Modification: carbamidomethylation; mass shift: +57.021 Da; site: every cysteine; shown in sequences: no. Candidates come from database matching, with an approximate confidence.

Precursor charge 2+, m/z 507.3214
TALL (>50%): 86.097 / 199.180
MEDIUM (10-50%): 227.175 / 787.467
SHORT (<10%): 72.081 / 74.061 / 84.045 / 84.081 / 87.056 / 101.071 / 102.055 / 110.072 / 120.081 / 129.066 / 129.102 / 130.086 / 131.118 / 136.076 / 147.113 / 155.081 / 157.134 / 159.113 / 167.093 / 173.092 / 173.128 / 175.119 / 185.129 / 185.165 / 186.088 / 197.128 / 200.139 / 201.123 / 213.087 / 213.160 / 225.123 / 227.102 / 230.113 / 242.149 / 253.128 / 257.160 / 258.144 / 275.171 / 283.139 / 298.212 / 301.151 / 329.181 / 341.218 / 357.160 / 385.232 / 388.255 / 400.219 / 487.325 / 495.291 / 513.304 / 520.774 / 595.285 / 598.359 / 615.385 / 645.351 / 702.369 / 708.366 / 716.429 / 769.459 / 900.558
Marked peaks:
* 86.097 = imm. L/I
* 199.180 = a2
* 787.467 = y7
* 227.175 = b2
* 72.081 = imm. V
* 129.102 = y1-H2O
* 388.255 = y3
* 400.219 = int ATQV
* 716.429 = y6
* 147.113 = y1
* 275.171 = y2
* 301.151 = int ATQ
* 101.071 = imm. Q
* 84.081 = imm. K-NH3
* 487.325 = y4
* 242.149 = int LQ
* 130.086 = y1-NH3
* 769.459 = y7-H2O
* 84.045 = imm. Q-NH3
* 74.061 = imm. T
* 185.165 = int VL-CO
* 283.139 = int ATQ-H2O
* 258.144 = y2-NH3
* 157.134 = int IA-CO
* 615.385 = y5
* 257.160 = y2-H2O
* 900.558 = y8
* 173.092 = int AT
* 185.129 = int IA
* 385.232 = y7-H2O^2
* 213.160 = int VL
* 329.181 = int TQV
* 598.359 = y5-NH3
* 341.218 = int QVL
* 298.212 = b3
* 230.113 = int TQ
* 155.081 = int AT-H2O
Interpretation: LIATQVLQK
Confidence in the match: 0.99
Next best: none close
Molecular formula: C46H84N12O13
Theoretical neutral mass: 1012.6281 Da
Bond coverage: 8 of 8
Protein match: Uncharacterized protein (GL50803_008726, A8BUF3)
Location: 210-218
Measured neutral mass: 1012.628 Da
Order not fixed by the main ion series: none

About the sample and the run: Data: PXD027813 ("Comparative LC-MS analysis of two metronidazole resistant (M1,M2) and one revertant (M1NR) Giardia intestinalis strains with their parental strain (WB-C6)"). Origin (species): Giardia lamblia ATCC 50803. Proteins were digested with trypsin. Recorded with HCD fragmentation (instrument: Q Exactive Plus).